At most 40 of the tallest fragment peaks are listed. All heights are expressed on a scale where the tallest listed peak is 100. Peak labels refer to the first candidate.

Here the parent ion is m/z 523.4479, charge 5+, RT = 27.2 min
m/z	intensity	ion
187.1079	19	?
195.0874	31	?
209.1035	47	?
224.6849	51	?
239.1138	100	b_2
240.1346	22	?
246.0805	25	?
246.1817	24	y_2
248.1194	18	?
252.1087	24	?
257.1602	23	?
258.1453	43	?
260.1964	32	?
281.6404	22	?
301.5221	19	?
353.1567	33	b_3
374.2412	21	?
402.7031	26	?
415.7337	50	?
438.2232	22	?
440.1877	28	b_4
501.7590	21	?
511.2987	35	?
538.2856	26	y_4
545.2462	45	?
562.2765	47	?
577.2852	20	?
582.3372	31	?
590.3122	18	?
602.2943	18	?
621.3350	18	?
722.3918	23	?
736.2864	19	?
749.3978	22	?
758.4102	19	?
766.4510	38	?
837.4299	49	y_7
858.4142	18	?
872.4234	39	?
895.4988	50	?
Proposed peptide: THNSTSGVAHHMSGDEKDAIEYVK
Match confidence: 0.90
Molecular formula: C109H169N33O40S | Monoisotopic mass: 2612.1925 Da | Error: +4.0 ppm | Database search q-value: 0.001 | Residues whose order the peaks leave open: T1-H2, T5-K17, D18-I20, E21-Y22, V23-K24

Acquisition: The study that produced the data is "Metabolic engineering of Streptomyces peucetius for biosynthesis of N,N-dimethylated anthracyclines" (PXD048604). The sample material stems from Streptomyces peucetius subsp. caesius. Protease used: trypsin. Instrument: Q Exactive HF (fragmentation by HCD).